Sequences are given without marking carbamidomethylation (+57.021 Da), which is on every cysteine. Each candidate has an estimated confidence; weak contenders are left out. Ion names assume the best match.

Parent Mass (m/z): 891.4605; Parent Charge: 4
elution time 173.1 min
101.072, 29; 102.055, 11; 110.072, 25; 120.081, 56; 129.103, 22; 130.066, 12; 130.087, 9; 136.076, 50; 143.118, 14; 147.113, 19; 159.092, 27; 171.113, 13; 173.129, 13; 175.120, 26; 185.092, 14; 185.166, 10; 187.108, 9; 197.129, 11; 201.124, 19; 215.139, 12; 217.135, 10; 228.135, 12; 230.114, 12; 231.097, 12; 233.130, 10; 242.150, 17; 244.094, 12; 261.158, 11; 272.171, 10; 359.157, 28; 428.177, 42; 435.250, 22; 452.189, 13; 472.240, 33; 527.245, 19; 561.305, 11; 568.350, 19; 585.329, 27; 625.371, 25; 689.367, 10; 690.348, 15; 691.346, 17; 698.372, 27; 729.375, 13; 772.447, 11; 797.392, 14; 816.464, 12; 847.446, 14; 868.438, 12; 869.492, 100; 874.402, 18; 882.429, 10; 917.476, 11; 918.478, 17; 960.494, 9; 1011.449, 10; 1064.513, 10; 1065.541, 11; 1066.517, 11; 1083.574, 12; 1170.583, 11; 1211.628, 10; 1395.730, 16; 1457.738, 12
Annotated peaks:
y(1) +K	147.113
y(2) +N	261.158
y(5) +PPL	568.350
y(6) +G	625.371
y(7) +F	772.447
y(8) +P	869.492
y(8)++	435.250
y(10) +DV	1083.574
y(12) +GA	1211.628
y(14) +PS	1395.730
y(14)++	698.372
b(2) +TE	231.097
b(3) +Q	359.157
b(4) +L	472.240
b(5) +I	585.329
y(1)-H2O	129.103
y(1)-NH3	130.087
y(14)-H2O++	689.367
internal SP	185.092
internal VP	197.129
internal LN	228.135
internal QL	242.150
internal GAD	244.094
internal PSGAD	428.177
internal PSGADV	527.245
Imm-Q	101.072
Imm-E	102.055
Imm-H	110.072
Imm-F	120.081
Imm-Y	136.076
Peptide call: TEQLIIQAPNSHPDIYSPYPSGADVPFGPPLNK
Confidence in the match: probable, 90%
Molecular formula: C163H244N40O50
Calculated mass: 3561.7780 Da
Error: +9.8 ppm
Precursor neutral mass: 3561.813 Da

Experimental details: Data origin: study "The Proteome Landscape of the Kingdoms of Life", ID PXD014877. Recorded for this sample: organism: Gallus gallus; fraction: high-pH fraction 7. The digesting enzyme was trypsin. The spectra come from Q Exactive, and fragmentation was by HCD.